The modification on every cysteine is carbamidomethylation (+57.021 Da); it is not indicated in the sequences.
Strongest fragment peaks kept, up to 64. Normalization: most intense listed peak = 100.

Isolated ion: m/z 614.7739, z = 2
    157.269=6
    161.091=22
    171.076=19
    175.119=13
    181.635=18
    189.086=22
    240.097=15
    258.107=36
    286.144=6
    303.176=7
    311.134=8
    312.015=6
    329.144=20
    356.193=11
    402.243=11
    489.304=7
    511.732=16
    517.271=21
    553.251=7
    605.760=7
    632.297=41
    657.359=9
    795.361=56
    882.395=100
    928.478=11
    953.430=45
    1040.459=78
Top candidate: STSASYDDVQR
Confidence in the match: near certain, 99%
Not ruled out: -
Molecular formula: C49H77N15O22; Monoisotopic mass: 1227.5368 Da; Bond coverage: 9 of 10; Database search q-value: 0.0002; Measured neutral mass: 1227.533 Da; Termini: one end was not made by the enzyme
Marked peaks:
* 161.09 = a2
* 171.08 = b2-H2O
* 175.12 = y1
* 189.09 = b2
* 258.11 = b3-H2O
* 303.18 = y2
* 329.14 = b4-H2O
* 402.24 = y3
* 511.73 = y9-H2O^2+
* 517.27 = y4
* 632.30 = y5
* 795.36 = y6
* 882.40 = y7
* 953.43 = y8
* 1040.46 = y9

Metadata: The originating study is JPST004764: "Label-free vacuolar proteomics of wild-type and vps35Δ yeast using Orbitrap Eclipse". Sample from Saccharomyces cerevisiae. Recorded for this sample: strain: BY4741; material: isolated vacuoles; genotype: wild type; time: stationary phase. Cleavage enzyme: trypsin. Tandem mass spectra were obtained on Orbitrap Eclipse by means of HCD fragmentation.